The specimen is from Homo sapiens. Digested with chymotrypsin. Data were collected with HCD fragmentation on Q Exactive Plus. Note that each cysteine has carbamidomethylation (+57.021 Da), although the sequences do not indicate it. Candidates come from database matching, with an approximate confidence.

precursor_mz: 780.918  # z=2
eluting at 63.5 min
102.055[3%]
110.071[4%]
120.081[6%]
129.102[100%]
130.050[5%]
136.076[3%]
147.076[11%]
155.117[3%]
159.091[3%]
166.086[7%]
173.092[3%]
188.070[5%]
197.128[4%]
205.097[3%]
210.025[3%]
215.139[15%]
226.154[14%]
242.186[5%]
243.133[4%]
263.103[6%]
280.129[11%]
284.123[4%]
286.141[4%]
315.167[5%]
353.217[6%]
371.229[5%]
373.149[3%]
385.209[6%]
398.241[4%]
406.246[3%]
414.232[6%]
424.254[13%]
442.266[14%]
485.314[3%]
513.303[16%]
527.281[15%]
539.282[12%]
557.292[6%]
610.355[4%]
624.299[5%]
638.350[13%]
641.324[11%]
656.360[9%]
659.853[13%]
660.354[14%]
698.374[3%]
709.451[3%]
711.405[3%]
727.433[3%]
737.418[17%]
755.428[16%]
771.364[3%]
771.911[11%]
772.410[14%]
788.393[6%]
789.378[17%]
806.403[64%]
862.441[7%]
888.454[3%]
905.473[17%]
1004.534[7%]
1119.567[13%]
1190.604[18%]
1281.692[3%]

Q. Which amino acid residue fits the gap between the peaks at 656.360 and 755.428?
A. The peaks are 99.068 apart, matching valine (V) with residue mass 99.068.

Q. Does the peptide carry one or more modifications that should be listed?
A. No modifications to list.

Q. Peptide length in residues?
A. Length: 14 residues.

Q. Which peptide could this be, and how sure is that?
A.
#1 ELKADVVPKTAENF | almost certain, 99%

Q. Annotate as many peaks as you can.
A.
| m/z | ion |
|---|---|
| 806.40 | y7+ |
| 1190.60 | y11+ |
| 789.38 | y7-NH3+ |
| 737.42 | b7-H2O+ |
| 905.47 | y8+ |
| 755.43 | b7+ |
| 215.14 | a2+ |
| 527.28 | PKTAE internal |
| 442.27 | b4+ |
| 226.15 | PK internal |
| 660.35 | y12++ isotope |
| 772.41 | p-NH3++ |
| 1119.57 | y10+ |
| 424.25 | b4-H2O+ |
| 638.35 | b6-H2O+ |
| 659.85 | y12++ |
| 539.28 | b5-H2O+ |
| 280.13 | y2+ |
| 771.91 | p-H2O++ |
| 641.32 | PKTAEN internal |
| 656.36 | b6+ |
| 166.09 | y1+ |
| 1004.53 | y9+ |
| 414.23 | KADV internal |
| 353.22 | b3-H2O+ |
| 263.10 | y2-NH3+ |
| 557.29 | b5+ |
| 788.39 | y7-H2O+ |
| 120.08 | Imm-F |
| 385.21 | ADVV internal |
| 315.17 | KAD internal |
| 371.23 | b3+ |
| 242.19 | LK internal |
| 398.24 | PKTA internal |
| 243.13 | b2+ |
| 197.13 | VP internal |
| 286.14 | ADV internal |
| 173.09 | TA internal |
| 102.06 | a1+ |
| 727.43 | a7+ |
| 1281.69 | b12+ |
| 698.37 | b13++ |

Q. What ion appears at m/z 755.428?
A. That peak, m/z 755.428, is b7+: the first 7 residues (ELKADVV), charge 1+.

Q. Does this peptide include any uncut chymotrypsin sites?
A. 1 left uncut: after L2.